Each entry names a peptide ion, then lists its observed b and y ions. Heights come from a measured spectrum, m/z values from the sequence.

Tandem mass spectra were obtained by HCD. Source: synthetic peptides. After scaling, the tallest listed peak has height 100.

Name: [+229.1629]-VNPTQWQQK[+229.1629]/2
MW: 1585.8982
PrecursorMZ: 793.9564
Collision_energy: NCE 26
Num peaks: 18
329.239 90 b1
376.276 39 y1
443.282 100 b2
504.334 32 y2
540.334 3 b3
572.819 13 y7^2
629.841 15 y8^2
632.393 33 y3
641.382 12 b4
769.441 31 b5
818.472 43 y4
946.531 14 y5
955.520 15 b6
1047.578 6 y6
1083.578 19 b7
1144.631 77 y7
1211.637 14 b8
1258.674 66 y8

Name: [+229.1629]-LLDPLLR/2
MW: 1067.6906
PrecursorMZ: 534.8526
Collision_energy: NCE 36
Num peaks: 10
175.119 17 y1
288.203 1 y2
343.254 9 b1
456.338 7 b2
498.340 100 y4
571.365 80 b3
668.418 5 b4
726.451 2 y6
781.502 9 b5
894.586 2 b6

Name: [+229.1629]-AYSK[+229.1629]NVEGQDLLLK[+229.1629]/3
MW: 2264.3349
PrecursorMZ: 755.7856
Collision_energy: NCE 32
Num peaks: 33
301.207 13 b1
376.276 40 y1
454.784 6 b4^2
464.271 7 b2
489.360 38 y2
511.805 19 b5^2
551.303 3 b3
561.340 23 b6^2
602.444 26 y3
625.861 52 b7^2
654.372 12 b8^2
715.528 38 y4
718.401 20 b9^2
775.914 100 b10^2
830.555 16 y5
832.456 38 b11^2
858.027 3 y11^2
888.998 34 b12^2
901.543 7 y12^2
908.561 1 b4
945.540 12 b13^2
958.613 4 y6
983.075 12 y13^2
1015.635 23 y7
1022.604 3 b5
1121.672 2 b6
1144.677 10 y8
1243.746 2 y9
1250.714 3 b7
1307.736 1 b8
1357.789 3 y10
1550.822 2 b10
1663.906 1 b11

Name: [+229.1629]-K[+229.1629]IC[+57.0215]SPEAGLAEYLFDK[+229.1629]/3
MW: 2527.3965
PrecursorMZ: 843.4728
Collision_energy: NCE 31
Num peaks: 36
294.218 3 b1^2
350.760 4 b2^2
376.276 67 y1
430.775 9 b3^2
457.763 1 y5^2
474.291 20 b4^2
491.303 44 y2
587.339 34 b6^2
587.428 4 b1
622.857 29 b7^2
638.371 100 y3
642.855 2 y9^2
651.368 63 b8^2
700.512 4 b2
707.910 63 b9^2
743.429 58 b10^2
751.455 58 y4
791.422 6 y12^2
807.950 78 b11^2
860.543 4 b3
889.482 33 b12^2
914.518 45 y5
946.024 15 b13^2
1019.558 3 b14^2
1043.561 36 y6
1077.071 4 b15^2
1114.598 36 y7
1173.670 6 b6
1227.682 5 y8
1244.707 6 b7
1284.704 9 y9
1301.729 5 b8
1355.741 5 y10
1414.813 4 b9
1581.836 2 y12
1614.893 2 b11

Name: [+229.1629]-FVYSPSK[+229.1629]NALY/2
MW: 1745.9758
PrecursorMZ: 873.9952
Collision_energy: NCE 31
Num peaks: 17
295.165 1 y2
377.239 100 b1
476.307 77 b2
511.298 2 y7^2
634.376 17 b7^2
639.370 39 b3
691.398 45 b8^2
726.402 39 b4
726.916 70 b9^2
783.458 50 b10^2
837.503 6 y5
910.487 3 b6
924.535 3 y6
1021.588 35 y7
1108.620 23 y8
1271.683 19 y9
1370.752 3 y10

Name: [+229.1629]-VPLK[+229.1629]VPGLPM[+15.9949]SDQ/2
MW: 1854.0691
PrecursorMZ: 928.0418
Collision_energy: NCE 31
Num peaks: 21
147.076 5 y1
262.103 2 y2
329.239 100 b1
349.135 3 y3
496.171 3 y4
539.375 6 b3
575.392 12 b7^2
593.224 59 y5
631.934 64 b8^2
680.460 3 b9^2
706.308 2 y6
753.978 13 b10^2
763.926 8 y12^2
797.494 5 b11^2
855.007 41 b12^2
860.382 40 y8
959.450 4 y9
995.702 58 b5
1149.776 9 b7
1262.860 43 b8
1526.845 21 y12

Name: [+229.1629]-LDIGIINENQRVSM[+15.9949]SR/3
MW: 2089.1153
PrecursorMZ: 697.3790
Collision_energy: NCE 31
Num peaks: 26
175.119 29 y1
262.151 10 y2
343.254 22 b1
409.186 3 y3
440.227 4 y7^2
458.281 87 b2
496.218 13 y4
497.248 49 y8^2
561.770 3 y9^2
571.365 15 b3
595.287 15 y5
618.791 3 y10^2
628.387 57 b4
731.875 3 y12^2
741.471 100 b5
748.425 19 b11^2
760.386 19 y13^2
797.959 15 b12^2
816.928 76 y14^2
841.475 10 b13^2
854.555 35 b6
874.441 32 y15^2
914.993 12 b14^2
958.509 21 b15^2
1097.640 28 b8
1211.683 4 b9

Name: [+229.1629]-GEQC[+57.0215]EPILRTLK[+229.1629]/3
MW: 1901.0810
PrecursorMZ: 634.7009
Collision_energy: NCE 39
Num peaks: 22
287.192 10 b1
373.758 5 y4^2
376.276 32 y1
416.234 23 b2
430.300 5 y5^2
489.360 20 y2
535.368 100 y7^2
544.293 30 b3
590.407 39 y3
599.890 4 y8^2
656.848 10 b9^2
679.905 8 y9^2
704.323 21 b4
707.372 5 b10^2
743.934 13 y10^2
763.914 4 b11^2
808.456 5 y11^2
833.366 61 b5
930.419 4 b6
1043.503 9 b7
1069.729 5 y7
1156.587 2 b8

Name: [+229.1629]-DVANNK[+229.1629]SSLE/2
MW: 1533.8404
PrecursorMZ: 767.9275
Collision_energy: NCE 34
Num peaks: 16
148.060 3 y1
261.145 1 y2
345.197 100 b1
444.266 35 b2
515.303 26 b3
550.827 35 b6^2
594.343 35 b7^2
629.346 28 b4
637.859 56 b8^2
694.401 36 b9^2
743.389 14 b5
792.466 11 y5
906.509 10 y6
1020.552 11 y7
1091.589 19 y8
1190.658 14 y9

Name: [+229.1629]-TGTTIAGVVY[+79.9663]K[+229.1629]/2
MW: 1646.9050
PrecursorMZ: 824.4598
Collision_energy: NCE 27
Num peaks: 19
331.218 44 b1
376.276 45 y1
388.239 16 b2
489.287 31 b3
590.335 45 b4
619.305 49 y2
703.419 97 b5
718.374 63 y3
774.456 100 b6
817.442 21 y4
831.477 25 b7
874.464 92 y5
930.546 40 b8
945.501 75 y6
1029.614 25 b9
1058.585 21 y7
1159.633 14 y8
1272.644 10 b10
1317.702 16 y10

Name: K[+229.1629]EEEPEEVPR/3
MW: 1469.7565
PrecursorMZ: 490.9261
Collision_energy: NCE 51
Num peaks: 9
175.119 73 y1
272.172 73 y2
371.240 39 y3
487.308 100 b2
500.283 37 y4
616.350 24 b3
629.325 43 y5
726.378 22 y6
745.393 5 b4

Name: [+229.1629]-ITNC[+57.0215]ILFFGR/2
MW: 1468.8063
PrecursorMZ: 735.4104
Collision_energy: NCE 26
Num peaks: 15
175.119 35 y1
232.140 11 y2
343.254 100 b1
379.209 15 y3
444.302 19 b2
526.277 20 y4
558.345 12 b3
639.361 16 y5
752.445 10 y6
831.460 33 b5
912.476 10 y7
944.544 51 b6
1091.612 41 b7
1127.567 95 y9
1238.681 15 b8